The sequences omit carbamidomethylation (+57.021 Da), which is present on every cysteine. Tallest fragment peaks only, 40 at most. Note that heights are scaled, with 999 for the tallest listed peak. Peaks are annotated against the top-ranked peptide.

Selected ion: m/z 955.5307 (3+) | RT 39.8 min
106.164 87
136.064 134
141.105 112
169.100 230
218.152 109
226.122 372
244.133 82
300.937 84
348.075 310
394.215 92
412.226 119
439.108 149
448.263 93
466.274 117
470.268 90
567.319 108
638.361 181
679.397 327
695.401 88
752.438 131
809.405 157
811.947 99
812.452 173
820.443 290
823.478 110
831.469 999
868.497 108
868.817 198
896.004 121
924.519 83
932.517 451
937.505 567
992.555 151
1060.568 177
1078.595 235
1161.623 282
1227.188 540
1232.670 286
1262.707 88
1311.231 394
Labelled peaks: 218.152 [y2]; 831.469 [y8]; 932.517 [y9]; 1060.568 [y10]; 1161.623 [y11]; 1232.670 [y12]; 992.555 [y19++]; 1078.595 [y21++]; 1227.188 [y24++]; 1262.707 [y25++]; 1311.231 [y26++]; 244.133 [b3]; 412.226 [b5]; 226.122 [b3-H2O]; 394.215 [b5-H2O]; 141.105 [internal-PA-CO]; 169.100 [internal-PA]; 466.274 [internal-PAPTV]; 470.268 [internal-PTVTA]; 567.319 [internal-PAPTVT]
Suggested sequence: GSVPAPTVTAPKPTQTVATQTPSTQTVAK
Posterior probability: 0.90
Modifications: none
Elemental formula: C124H210N34O43
Bonds covered: 11 of 28
Precursor neutral mass: 2863.570 Da
Stretches of unproven order: G1-V3, P6-V8, T9-A10, P11-V17, P22-V27, A28-K29

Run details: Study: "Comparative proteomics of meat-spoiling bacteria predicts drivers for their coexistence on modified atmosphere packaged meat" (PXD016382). Conditions of this sample: material: bacterial cells; medium: meat simulation medium; time: exponential growth phase. Protein cleavage by trypsin. Spectra from Q Exactive HF-X, fragmentation method HCD.